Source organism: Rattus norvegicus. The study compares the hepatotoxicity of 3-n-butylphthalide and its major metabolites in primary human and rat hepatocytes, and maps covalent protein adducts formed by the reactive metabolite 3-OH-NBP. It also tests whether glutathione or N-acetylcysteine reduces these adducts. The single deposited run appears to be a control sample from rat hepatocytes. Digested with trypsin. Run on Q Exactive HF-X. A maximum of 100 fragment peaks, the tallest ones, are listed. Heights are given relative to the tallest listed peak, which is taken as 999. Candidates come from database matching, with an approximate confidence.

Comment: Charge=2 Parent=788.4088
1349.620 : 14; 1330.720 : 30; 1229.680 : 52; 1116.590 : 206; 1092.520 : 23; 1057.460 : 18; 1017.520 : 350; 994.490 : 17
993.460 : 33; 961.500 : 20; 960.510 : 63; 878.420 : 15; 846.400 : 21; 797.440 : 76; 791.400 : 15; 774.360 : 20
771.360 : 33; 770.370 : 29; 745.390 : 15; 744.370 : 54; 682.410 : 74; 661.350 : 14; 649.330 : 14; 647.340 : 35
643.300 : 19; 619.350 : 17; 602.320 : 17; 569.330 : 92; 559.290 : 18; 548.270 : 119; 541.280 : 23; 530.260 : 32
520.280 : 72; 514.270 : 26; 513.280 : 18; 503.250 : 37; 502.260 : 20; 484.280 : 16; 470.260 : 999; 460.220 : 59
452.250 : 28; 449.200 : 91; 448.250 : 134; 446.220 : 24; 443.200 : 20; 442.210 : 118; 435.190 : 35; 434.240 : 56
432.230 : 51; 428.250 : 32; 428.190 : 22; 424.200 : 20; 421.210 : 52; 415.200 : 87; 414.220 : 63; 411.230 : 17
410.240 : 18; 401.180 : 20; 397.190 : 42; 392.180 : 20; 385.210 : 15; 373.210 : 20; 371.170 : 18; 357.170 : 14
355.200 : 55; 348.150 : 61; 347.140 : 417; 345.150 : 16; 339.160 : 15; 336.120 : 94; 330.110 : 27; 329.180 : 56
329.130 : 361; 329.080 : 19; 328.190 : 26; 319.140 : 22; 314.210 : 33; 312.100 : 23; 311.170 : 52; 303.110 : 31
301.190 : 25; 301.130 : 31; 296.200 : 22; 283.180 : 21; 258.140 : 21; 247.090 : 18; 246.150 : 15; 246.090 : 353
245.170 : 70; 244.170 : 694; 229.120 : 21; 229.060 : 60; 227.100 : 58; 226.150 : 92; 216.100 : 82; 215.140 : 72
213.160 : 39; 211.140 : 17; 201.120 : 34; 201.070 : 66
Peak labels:
y2 +PK 244.170
y3 +E 373.210
y4 +P 470.260
y5 +V 569.330
y6 +L 682.410
y7 +D 797.440
y8 +Y 960.510
y9 +G 1017.520
y10 +V 1116.590
y11 +L 1229.680
y12 +T 1330.720
b2 +MN 246.090
b3 +T 347.140
b4 +L 460.220
b5 +V 559.290
y3-H2O 355.200
y4-H2O 452.250
b2-NH3 229.060
b3-H2O 329.130
b3-NH3 330.110
b4-H2O 442.210
b4-NH3 443.200
b5-H2O 541.280
a3 319.140
a4 432.230
internal LV 213.160
internal TL 215.140
internal PE 227.100
internal DL 229.120
internal NTL-H2O 311.170
internal NTL 329.180
internal GYD 336.120
internal YDL 392.180
internal NTLV 428.250
internal VGYD 435.190
internal GYDL 449.200
Peptide call: MNTLVGYDLVPEPK
Estimated probability: 0.99
Modified residues: none | Theoretical neutral mass: 1574.8014 Da | Precursor mass error: +1.0 ppm | Bond coverage: 11 of 13 | Source protein: Cytochrome c oxidase subunit 5A, mitochondrial (Cox5a, P11240) | Measured neutral mass: 1574.803 Da | Order not shown by the fragments: M1-N2, P13-K14